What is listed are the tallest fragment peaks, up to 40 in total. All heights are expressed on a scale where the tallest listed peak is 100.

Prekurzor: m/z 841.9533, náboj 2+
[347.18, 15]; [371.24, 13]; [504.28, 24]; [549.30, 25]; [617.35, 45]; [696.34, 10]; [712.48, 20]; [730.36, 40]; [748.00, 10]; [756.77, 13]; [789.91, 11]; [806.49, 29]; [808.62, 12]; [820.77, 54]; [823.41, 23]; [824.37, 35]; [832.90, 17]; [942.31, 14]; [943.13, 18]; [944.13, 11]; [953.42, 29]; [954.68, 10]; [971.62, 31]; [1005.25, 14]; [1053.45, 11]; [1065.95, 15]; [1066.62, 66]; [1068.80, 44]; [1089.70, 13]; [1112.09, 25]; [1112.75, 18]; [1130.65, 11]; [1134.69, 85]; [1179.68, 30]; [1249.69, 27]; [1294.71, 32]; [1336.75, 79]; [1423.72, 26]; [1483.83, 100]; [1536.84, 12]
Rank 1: AKFSDYQLILDELK [99%]
Chemical formula: C78H123N17O24
Monoisotopic mass: 1681.8927 Da
Mass error: -0.4 ppm
Share of listed intensity explained: 68%
Bond coverage: 12 of 13
From protein: Uncharacterized protein (NWMN_0534, A0A0H3KB62)
Residues: 2-15
Species: Staphylococcus aureus
Neutral mass: 1681.892 Da
Assignments:
* 504.28 = y4
* 617.35 = y5
* 730.36 = y6
* 971.62 = y8
* 1134.69 = y9
* 1249.69 = y10
* 1336.75 = y11
* 1483.83 = y12
* 806.49 = y13^2
* 347.18 = b3
* 549.30 = b5
* 953.42 = b8
* 1066.62 = b9
* 1179.68 = b10
* 1294.71 = b11
* 1423.72 = b12
* 1536.84 = b13
* 371.24 = y3-H2O
* 954.68 = y8-NH3
* 823.41 = b7-NH3
* 832.90 = prec-H2O^2

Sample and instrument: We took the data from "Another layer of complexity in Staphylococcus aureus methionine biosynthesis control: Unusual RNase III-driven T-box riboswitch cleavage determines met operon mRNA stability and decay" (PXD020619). The sample under study is from Staphylococcus aureus subsp. aureus str. Newman. Conditions of this sample: strain: Newman; material: cells; medium: chemically defined medium without methionine; treatment: methionine addition after methionine deprivation; dose: 10 mM methionine. Digestion: trypsin. MS2 resolution: low (0.5 m/z tolerance).